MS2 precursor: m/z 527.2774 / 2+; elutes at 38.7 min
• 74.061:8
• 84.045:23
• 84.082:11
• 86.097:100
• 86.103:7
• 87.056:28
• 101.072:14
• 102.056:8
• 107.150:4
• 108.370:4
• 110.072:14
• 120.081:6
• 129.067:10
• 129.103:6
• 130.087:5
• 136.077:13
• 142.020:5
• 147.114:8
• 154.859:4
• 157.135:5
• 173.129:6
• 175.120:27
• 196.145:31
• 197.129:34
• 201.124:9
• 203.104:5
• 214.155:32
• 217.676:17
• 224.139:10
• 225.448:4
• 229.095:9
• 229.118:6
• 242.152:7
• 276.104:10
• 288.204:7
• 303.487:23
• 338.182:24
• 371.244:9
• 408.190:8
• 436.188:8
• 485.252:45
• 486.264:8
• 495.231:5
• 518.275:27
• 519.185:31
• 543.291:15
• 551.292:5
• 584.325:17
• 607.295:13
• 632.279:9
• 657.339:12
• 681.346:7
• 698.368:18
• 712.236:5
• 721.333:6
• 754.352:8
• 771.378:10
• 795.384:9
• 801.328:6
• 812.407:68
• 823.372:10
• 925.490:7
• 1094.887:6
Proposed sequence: QINNVFYR
ID confidence: high
Mods: none
Elemental formula: C48H72N14O13
Monoisotopic mass: 1052.5403 Da
Precursor mass error: -0.1 ppm
Intensity explained: 54%
Backbone bonds with an ion: 7 of 7
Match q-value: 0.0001
Measured neutral mass: 1052.540 Da
Residues the ladder does not order: none
Identified fragments: 84.045 = imm. Q-NH3; 86.097 = imm. L/I; 87.056 = imm. N; 101.072 = a1; 120.081 = imm. F; 136.077 = imm. Y; 175.120 = y1; 214.155 = a2; 224.139 = b2-H2O; 229.095 = int(NN); 242.152 = b2; 338.182 = y2; 485.252 = y3; 518.275 = p-H2O(2+); 551.292 = b5-H2O; 584.325 = y4; 681.346 = y5-NH3; 698.368 = y5; 795.384 = y6-NH3; 812.407 = y6; 925.490 = y7

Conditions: The sample was sourced from Drosophila melanogaster. The study examines how synthetic foldamers that mimic double-stranded DNA affect the chromatin-bound proteome, with a focus on interference with the origin recognition complex. Drosophila cells were grown with 10 µM foldamer or without foldamer for 48 h, then separated into subcellular fractions for proteomic comparison. The sample: material: cultured cells; medium: Schneider's Drosophila medium; time: 48 h. For digestion, trypsin was used. Setup: Q Exactive HF, HCD.